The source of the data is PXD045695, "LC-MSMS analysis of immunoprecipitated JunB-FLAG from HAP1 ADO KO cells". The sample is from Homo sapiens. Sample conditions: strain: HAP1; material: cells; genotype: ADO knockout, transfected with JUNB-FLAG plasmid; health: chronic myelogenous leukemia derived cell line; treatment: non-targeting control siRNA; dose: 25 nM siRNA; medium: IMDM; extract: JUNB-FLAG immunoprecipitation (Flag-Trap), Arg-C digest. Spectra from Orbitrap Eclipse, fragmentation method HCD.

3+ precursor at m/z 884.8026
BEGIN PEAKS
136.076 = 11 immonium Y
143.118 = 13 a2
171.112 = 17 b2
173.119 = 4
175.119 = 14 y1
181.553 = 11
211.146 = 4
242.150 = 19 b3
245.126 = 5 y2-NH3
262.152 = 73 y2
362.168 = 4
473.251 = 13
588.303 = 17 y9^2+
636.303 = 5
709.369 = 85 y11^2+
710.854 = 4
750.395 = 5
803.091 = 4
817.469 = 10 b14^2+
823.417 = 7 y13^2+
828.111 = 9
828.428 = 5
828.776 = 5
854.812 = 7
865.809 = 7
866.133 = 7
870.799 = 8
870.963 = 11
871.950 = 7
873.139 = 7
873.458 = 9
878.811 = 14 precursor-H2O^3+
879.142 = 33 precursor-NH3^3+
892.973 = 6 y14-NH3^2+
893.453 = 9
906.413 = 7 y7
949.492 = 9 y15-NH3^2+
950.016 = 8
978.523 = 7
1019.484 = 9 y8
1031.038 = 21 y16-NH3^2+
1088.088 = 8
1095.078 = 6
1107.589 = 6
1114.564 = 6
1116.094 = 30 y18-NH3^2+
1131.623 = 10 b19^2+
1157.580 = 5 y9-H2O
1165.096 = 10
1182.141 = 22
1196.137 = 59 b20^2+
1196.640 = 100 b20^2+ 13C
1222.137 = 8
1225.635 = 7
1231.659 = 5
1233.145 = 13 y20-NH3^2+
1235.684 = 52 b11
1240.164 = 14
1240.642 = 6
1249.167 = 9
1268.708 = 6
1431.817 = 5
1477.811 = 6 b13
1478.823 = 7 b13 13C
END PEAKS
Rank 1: GLAYGLYLRIDLERLQC(+57.02)LNESR
Certainty: 90%
Other candidates: none
Elemental formula: C116H190N34O35S
Monoisotopic mass: 2651.3854 Da
Error: +0.2 ppm
Intensity explained: 70%
Bonds covered: 10 of 21
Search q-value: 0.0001
Protein match: PITH domain-containing protein 1 (PITHD1, Q9GZP4)
Organism: Homo sapiens